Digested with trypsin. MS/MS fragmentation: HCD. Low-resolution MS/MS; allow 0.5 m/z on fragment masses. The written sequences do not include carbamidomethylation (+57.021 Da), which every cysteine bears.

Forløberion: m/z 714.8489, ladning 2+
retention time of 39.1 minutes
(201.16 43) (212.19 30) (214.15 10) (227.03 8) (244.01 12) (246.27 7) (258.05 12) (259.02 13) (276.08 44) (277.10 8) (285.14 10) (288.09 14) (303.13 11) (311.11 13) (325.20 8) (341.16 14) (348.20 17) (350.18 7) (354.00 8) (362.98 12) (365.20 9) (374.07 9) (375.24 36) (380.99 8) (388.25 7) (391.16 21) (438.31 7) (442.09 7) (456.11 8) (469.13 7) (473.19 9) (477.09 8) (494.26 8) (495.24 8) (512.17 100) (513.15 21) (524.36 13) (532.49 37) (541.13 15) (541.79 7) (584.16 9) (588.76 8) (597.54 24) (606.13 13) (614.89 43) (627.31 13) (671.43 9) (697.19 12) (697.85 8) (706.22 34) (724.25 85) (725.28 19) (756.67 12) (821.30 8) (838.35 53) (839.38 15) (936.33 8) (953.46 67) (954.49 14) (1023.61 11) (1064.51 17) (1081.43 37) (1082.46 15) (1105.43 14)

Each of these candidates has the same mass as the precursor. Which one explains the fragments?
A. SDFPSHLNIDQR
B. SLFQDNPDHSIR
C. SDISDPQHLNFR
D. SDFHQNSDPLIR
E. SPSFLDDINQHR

Select B (SLFQDNPDHSIR). Matches among the b and y ions: 4 for A, 15 for B, 4 for C, 6 for D and 3 for E.

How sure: confident
Peak labels:
- b2, 201.16
- y2, 288.09
- b3, 348.20
- y6²⁺, 362.98
- y3, 375.24
- y8²⁺, 477.09
- y4-H2O, 494.26
- y4, 512.17
- y4 13C, 513.15
- y9²⁺, 541.13
- y10²⁺, 614.89
- y5, 627.31
- y11²⁺, 671.43
- prec-H2O²⁺, 706.22
- y6, 724.25
- y6 13C, 725.28
- y7-NH3, 821.30
- y7, 838.35
- y7 13C, 839.38
- y8-NH3, 936.33
- y8, 953.46
- y8 13C, 954.49
- y9-NH3, 1064.51
- y9, 1081.43
- y9 13C, 1082.46